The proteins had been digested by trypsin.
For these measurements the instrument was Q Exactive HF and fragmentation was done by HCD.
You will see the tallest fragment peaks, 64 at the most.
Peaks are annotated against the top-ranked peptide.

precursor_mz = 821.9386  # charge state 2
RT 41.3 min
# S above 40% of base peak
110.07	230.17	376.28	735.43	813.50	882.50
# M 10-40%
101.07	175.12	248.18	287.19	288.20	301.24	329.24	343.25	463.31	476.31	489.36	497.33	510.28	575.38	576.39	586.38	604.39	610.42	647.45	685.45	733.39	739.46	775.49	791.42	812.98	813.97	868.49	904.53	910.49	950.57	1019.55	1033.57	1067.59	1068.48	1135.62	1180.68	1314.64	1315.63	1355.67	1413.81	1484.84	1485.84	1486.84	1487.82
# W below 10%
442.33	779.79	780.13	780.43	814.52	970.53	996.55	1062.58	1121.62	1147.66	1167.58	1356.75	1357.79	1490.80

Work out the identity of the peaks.
175.12  y1+
288.20  y2+
733.39  y7+
1068.48  y10+
1167.58  y11+
1314.64  y12+
329.24  b1+
476.31  b2+
575.38  b3+
910.49  b6+
1355.67  b11+
301.24  a1+
882.50  a6+
230.17  cleaved tag

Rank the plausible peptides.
{"[TMT6plex]-VFVGYN[Deamidated]STGAELR": "firm"}